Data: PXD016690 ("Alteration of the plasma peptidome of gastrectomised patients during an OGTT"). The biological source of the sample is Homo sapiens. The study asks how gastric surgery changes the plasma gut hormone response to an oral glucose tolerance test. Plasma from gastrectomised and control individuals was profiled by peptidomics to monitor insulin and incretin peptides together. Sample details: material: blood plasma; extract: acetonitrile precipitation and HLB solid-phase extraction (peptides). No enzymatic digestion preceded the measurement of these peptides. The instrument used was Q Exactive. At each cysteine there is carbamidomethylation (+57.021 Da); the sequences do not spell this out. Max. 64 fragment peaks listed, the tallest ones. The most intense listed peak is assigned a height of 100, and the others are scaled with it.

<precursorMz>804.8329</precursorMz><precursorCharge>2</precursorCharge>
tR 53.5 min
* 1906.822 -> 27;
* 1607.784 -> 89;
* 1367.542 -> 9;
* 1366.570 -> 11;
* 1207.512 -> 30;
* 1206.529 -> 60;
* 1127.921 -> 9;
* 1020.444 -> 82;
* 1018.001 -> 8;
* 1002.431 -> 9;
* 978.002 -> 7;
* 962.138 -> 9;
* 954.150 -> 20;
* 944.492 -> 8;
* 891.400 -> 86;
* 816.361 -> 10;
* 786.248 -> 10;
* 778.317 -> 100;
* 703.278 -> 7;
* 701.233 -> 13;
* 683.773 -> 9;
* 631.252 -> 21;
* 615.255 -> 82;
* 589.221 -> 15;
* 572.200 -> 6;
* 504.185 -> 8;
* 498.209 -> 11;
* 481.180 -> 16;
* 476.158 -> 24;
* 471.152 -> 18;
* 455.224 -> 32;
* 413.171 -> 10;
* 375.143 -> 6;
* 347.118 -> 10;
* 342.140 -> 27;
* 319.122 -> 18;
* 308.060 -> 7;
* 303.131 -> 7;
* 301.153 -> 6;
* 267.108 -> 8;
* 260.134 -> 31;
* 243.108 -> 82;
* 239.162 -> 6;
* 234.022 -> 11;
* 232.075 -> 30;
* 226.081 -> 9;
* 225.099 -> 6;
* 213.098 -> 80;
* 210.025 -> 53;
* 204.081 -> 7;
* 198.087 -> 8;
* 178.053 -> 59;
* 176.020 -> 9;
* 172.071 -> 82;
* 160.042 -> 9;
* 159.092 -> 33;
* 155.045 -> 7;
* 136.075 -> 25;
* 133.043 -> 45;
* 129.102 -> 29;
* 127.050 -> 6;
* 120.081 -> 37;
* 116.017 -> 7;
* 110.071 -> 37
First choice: GNACWELYCLEHG
Match probability: 99%
Modifications: only the fixed ones | Formula: C69H97N19O22S2 | Calculated monoisotopic mass: 1607.6497 Da | Matched intensity: 61% | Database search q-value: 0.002 | Precursor neutral mass: 1607.651 Da
Assignments: 213.098: y2, 342.140: y3, 455.224: y4, 615.255: y5, 778.317: y6, 891.400: y7, 1020.444: y8, 1206.529: y9, 172.071: b2, 243.108: b3, 589.221: b5, 1002.431: y8-H2O, 155.045: b2-NH3, 225.099: b3-H2O, 226.081: b3-NH3, 701.233: b6-NH3, 204.081: int AC-CO, 232.075: int AC, 267.108: int EH, 319.122: int CW-CO, 347.118: int CW, 476.158: int CWE, 110.071: H immonium, 133.043: C(cam) immonium, 136.075: Y immonium, 159.092: W immonium